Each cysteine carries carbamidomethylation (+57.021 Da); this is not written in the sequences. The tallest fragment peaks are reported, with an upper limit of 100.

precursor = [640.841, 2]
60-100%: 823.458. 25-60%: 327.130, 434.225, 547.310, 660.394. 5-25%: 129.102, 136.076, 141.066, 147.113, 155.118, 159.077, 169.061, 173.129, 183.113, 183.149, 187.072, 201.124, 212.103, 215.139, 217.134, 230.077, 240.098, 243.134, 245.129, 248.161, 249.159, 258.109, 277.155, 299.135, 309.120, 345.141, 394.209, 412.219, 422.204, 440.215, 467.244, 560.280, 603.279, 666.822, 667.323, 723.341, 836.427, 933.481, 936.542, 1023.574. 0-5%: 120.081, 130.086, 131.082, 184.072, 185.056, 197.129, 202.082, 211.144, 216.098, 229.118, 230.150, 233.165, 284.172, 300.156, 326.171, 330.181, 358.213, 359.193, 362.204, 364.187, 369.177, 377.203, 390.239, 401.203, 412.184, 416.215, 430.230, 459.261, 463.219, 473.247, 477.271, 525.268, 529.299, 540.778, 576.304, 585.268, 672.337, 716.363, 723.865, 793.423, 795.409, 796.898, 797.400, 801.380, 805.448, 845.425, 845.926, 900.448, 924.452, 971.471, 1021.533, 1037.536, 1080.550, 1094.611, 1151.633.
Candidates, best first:
  EGASIYLIGETK - 99%
Molecular formula: C57H93N13O20
Calculated mass: 1279.6660 Da
Share of listed intensity explained: 61%
Bond coverage: 11 of 11
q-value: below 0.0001
Source protein: Phosphoribosylformylglycinamidine synthase subunit PurL (purL, A0AA86AMW5)
Position in protein: 572-583
Protein's organism: Sulfurospirillum multivorans
Residues whose order the peaks leave open: none
What each peak is:
mz,ion
129.10,y1-H2O
130.09,y1-NH3
136.08,immonium Y
147.11,y1
159.08,a2
169.06,b2-H2O
173.13,int. SI-CO
183.11,int. SI-H2O
187.07,b2
201.12,int. SI
216.10,int. GAS
230.15,y2-H2O
240.10,b3-H2O
248.16,y2
249.16,int. IY-CO
258.11,b3
277.16,int. IY
300.16,int. IGE
327.13,b4-H2O
345.14,b4
359.19,y3-H2O
364.19,int. SIY
377.20,y3
390.24,int. IYL
401.20,int. IGET
416.22,y4-H2O
434.23,y4
440.22,b5-H2O
477.27,int. SIYL
529.30,y5-H2O
547.31,y5
603.28,b6-H2O
660.39,y6
716.36,b7-H2O
805.45,y7-H2O
823.46,y7
936.54,y8
1023.57,y9
1094.61,y10
1151.63,y11

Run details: Organisms in this study: Sulfurospirillum multivorans and Sulfurospirillum cavolei NBRC 109482. The sample: material: cells; extract: crude extract, short SDS gel cleanup. The digest was prepared with trypsin. Which instrument and fragmentation? Orbitrap Fusion and HCD.